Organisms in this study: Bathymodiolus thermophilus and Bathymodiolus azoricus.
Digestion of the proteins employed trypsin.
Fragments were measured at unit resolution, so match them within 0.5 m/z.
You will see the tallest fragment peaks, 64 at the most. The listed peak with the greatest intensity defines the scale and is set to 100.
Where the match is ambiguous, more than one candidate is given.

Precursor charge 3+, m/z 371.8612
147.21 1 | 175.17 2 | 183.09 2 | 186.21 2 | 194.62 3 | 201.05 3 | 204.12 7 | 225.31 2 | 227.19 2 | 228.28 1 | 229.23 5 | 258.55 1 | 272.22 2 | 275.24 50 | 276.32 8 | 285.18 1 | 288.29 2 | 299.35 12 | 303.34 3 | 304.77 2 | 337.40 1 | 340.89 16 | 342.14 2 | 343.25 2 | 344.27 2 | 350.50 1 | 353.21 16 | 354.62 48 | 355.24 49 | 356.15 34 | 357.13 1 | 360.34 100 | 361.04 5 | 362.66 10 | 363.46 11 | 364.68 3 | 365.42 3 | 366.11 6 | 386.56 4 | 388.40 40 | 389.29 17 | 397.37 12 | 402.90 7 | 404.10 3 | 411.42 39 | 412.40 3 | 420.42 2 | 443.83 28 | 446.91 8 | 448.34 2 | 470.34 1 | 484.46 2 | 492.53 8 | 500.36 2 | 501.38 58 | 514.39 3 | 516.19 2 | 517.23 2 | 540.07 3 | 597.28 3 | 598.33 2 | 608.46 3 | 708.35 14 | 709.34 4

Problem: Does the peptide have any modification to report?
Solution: No reportable modification.

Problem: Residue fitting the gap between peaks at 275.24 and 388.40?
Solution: The observed gap, 113.16, agrees with the residue mass of leucine or isoleucine (L/I), 113.08.

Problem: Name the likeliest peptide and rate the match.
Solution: EYHAPQLAGK
Est. probability: 99%
Runners-up: n/a

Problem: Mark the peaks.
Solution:
501.38  b4
275.24  y3
388.40  y4
411.42  y8 2+
708.35  b6-H2O
204.12  y2
709.34  b6-H2O isotope

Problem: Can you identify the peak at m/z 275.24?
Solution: m/z 275.24, ion y3, the last 3 residues (AGK), charge 1+.